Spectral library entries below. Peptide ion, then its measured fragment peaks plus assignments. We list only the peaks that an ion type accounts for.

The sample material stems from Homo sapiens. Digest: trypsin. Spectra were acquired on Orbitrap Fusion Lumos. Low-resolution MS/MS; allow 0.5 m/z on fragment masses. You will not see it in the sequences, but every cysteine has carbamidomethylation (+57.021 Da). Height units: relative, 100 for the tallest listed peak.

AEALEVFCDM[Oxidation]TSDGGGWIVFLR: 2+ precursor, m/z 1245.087
435.33 72 y3+
534.40 76 y4+
647.42 57 y5+
648.41 20 y5+ isotope
833.50 25 y6+
890.55 34 y7+
947.56 26 y8+
1004.59 75 y9+
1005.58 44 y9+ isotope
1119.61 51 y10+
1120.61 26 y10+ isotope
1206.71 69 y11+
1209.33 46 y21++
1307.62 66 y12+
1308.56 30 y12+ isotope
1454.67 34 y13+
1455.75 26 y13+ isotope
1569.73 38 y14+
1729.77 73 y15+
1730.74 80 y15+ isotope
1876.78 93 y16+
1877.75 100 y16+ isotope
1975.82 37 y17+
1976.84 30 y17+ isotope
Confidence: 90%